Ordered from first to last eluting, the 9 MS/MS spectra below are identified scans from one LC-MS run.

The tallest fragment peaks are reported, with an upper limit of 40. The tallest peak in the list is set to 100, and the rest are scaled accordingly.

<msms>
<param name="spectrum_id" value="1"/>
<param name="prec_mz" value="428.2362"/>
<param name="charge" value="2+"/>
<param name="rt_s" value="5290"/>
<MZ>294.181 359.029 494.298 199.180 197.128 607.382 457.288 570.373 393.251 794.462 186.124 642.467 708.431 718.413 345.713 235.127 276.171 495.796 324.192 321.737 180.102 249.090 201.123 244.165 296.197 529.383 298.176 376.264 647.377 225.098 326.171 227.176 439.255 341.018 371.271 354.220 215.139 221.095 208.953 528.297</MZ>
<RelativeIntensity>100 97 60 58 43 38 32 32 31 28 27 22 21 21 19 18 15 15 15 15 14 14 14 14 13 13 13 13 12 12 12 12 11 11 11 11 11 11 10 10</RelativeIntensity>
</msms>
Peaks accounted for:
* 221.095 = a(2)
* 249.090 = b(2)
* 276.171 = y(2)-H2O
* 294.181 = y(2)
* 298.176 = b(3)-CH4SO
* 345.713 = y(6)-H2O^2
* 393.251 = y(3)
* 494.298 = y(4)
* 607.382 = y(5)
* 708.431 = y(6)
Matches:
1) M[+15.9949]TLTVFK (near certain)

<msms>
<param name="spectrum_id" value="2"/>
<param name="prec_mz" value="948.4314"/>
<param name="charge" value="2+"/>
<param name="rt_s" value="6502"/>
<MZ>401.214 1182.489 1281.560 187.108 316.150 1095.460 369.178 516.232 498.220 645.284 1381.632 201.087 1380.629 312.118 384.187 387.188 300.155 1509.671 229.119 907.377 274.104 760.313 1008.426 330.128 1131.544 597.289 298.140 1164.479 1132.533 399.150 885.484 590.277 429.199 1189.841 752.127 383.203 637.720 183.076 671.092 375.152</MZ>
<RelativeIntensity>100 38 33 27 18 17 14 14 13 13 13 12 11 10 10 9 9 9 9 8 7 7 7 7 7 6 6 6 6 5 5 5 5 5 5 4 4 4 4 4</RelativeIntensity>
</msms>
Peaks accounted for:
* 183.076 = int. EA-H2O
* 187.108 = b(2)
* 201.087 = int. EA
* 229.119 = int. VE
* 298.140 = b(3)-H2O
* 300.155 = int. VEA
* 312.118 = int. EAE-H2O
* 316.150 = b(3)
* 330.128 = int. EAE
* 369.178 = b(4)-H2O
* 383.203 = y(3)-H2O
* 384.187 = y(3)-NH3
* 387.188 = b(4)
* 401.214 = y(3)
* 429.199 = int. VEAE
* 498.220 = b(5)-H2O
* 516.232 = b(5)
* 597.289 = b(6)-H2O
* 645.284 = y(5)
* 760.313 = y(6)
* 907.377 = y(7)
* 1008.426 = y(8)
* 1095.460 = y(9)
* 1164.479 = y(10)-H2O
* 1182.489 = y(10)
* 1281.560 = y(11)
* 1380.629 = b(13)
* 1381.632 = b(13) M+1
* 1509.671 = y(13)
Matches:
1) SVEAEVVSSTFDEDPER (near certain)

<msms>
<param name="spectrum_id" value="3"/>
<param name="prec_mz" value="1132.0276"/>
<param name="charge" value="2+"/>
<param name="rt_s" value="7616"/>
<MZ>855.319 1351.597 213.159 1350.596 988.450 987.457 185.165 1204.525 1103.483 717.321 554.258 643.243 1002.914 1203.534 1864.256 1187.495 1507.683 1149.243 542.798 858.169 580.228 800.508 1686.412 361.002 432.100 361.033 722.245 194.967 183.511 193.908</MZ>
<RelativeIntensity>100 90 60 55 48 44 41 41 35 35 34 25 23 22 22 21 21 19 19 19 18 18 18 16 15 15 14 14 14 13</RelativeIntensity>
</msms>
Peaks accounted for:
* 185.165 = a(2)
* 213.159 = b(2)
* 554.258 = y(4)
* 717.321 = y(5)
* 987.457 = y(8)
* 1203.534 = y(10)
* 1350.596 = y(11)
* 1351.597 = y(11) M+1
Matches:
1) LVLSDNDGVFTDNGVYYSER (very likely)

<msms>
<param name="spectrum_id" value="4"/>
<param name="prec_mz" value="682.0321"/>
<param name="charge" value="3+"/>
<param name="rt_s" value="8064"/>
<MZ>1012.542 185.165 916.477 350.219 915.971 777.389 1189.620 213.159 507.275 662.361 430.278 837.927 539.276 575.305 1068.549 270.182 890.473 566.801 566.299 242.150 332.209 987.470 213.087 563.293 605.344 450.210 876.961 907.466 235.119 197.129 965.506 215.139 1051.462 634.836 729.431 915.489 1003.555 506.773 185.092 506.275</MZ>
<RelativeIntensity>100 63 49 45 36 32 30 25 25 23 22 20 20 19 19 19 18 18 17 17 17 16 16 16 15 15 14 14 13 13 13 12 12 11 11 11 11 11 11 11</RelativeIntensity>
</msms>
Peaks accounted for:
* 506.275 = y(4)
* 605.344 = y(5)
* 634.836 = y(11)^2
* 876.961 = y(15)^2
* 1068.549 = y(9)
Matches:
1) YKEILESLGYKDVTMVR (very likely)

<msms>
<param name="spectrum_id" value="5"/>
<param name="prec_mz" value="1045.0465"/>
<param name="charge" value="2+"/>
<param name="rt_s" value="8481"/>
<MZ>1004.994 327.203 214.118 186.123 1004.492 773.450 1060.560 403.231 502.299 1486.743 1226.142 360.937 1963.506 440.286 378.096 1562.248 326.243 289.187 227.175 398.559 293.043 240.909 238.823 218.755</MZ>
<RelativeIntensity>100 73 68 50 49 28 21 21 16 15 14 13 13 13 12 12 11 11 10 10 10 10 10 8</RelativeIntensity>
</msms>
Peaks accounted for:
* 186.123 = a(2)
* 214.118 = b(2)
* 227.175 = int. LL
* 289.187 = y(3)
* 326.243 = int. VLL
* 327.203 = b(3)
* 378.096 = int. DDM[+15.9949]
* 403.231 = y(4)
* 440.286 = b(4)
* 502.299 = y(5)
* 773.450 = y(8)
* 1060.560 = y(11)
* 1486.743 = y(15)-CH4SO
Matches:
1) NVLLVDDM[+15.9949]IDTAGTIVNAAK (very likely)

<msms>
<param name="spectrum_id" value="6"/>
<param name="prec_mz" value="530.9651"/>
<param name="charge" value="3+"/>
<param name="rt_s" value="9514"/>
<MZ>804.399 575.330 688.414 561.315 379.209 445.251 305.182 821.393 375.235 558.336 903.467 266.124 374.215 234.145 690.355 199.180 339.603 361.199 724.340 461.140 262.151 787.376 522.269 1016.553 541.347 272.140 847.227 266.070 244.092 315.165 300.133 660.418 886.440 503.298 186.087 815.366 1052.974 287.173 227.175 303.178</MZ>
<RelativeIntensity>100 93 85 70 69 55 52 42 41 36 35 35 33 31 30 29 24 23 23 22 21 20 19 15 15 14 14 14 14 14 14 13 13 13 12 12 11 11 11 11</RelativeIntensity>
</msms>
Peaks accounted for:
* 244.092 = int. NE
* 262.151 = y(2)
* 266.124 = b(2)
* 361.199 = b(3)-H2O
* 375.235 = y(3)
* 379.209 = b(3)
* 561.315 = y(4)
* 575.330 = b(5)
* 660.418 = a(6)
* 688.414 = b(6)
* 690.355 = y(5)
* 787.376 = y(6)-NH3
* 804.399 = y(6)
* 886.440 = y(7)-NH3
* 903.467 = y(7)
* 1016.553 = y(8)
Matches:
1) HQLPVLVNEWLSR (near certain)

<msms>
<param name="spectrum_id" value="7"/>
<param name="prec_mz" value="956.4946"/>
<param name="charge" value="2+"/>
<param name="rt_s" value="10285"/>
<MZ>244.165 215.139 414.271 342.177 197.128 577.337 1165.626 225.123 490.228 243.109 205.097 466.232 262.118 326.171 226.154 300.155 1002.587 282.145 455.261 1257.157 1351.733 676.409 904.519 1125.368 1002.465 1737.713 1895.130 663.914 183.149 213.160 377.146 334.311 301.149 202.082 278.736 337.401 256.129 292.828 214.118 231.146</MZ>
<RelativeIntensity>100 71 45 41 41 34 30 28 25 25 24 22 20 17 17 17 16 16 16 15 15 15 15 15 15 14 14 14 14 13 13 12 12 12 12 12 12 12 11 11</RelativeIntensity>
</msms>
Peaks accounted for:
* 202.082 = int. NS
* 205.097 = int. GF
* 213.160 = int. LV
* 214.118 = int. VN
* 215.139 = a(2)
* 225.123 = b(2)-H2O
* 226.154 = y(2)-H2O
* 244.165 = y(2)
* 262.118 = int. FN
* 282.145 = b(3)-H2O
* 300.155 = b(3)
* 301.149 = int. NSV
* 377.146 = int. NFD
* 414.271 = y(4)
* 490.228 = int. NFDL
* 577.337 = y(5)
* 676.409 = y(6)
* 904.519 = y(8)
* 1165.626 = y(10)
* 1351.733 = y(12)
Matches:
1) EIGFNSVNFDLVYGLPK (near certain)

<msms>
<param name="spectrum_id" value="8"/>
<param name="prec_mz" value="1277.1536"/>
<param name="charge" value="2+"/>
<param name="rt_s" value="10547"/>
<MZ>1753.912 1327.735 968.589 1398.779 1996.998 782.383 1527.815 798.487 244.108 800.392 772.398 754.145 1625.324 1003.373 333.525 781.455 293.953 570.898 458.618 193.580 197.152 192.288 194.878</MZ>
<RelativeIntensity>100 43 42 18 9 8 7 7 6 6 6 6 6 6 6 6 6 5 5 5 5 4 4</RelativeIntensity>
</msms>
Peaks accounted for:
* 244.108 = int. GW
* 772.398 = a(8)
* 781.455 = y(8)-NH3
* 782.383 = b(8)-H2O
* 798.487 = y(8)
* 800.392 = b(8)
* 968.589 = y(10)
* 1327.735 = y(13)
* 1398.779 = y(14)
* 1527.815 = y(15)
* 1753.912 = y(17)
* 1996.998 = y(19)
Matches:
1) LGDGTLGWPEEAPFDGIIVTAAAPR (very likely)

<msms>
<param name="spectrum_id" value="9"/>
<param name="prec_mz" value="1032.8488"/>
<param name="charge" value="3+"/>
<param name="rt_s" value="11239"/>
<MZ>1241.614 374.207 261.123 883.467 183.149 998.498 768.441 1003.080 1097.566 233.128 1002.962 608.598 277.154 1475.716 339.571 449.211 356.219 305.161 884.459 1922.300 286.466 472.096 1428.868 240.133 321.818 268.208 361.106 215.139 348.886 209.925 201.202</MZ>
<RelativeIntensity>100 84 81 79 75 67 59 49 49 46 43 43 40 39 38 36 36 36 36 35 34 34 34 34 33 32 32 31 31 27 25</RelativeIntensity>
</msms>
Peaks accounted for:
* 233.128 = a(2)
* 261.123 = b(2)
* 277.154 = int. IY
* 305.161 = y(2)-NH3
* 356.219 = int. ILE
* 374.207 = b(3)
* 768.441 = y(6)
* 883.467 = y(7)
* 998.498 = y(8)
* 1097.566 = y(9)
* 1241.614 = y(11)
* 1475.716 = y(13)
Matches:
1) YPIYILELEKEETSFGSVDDIVAYFR (very likely)

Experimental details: The biological material was derived from Chlorobaculum tepidum TLS. Enzymatic digestion was performed using trypsin. Dissociation method: HCD.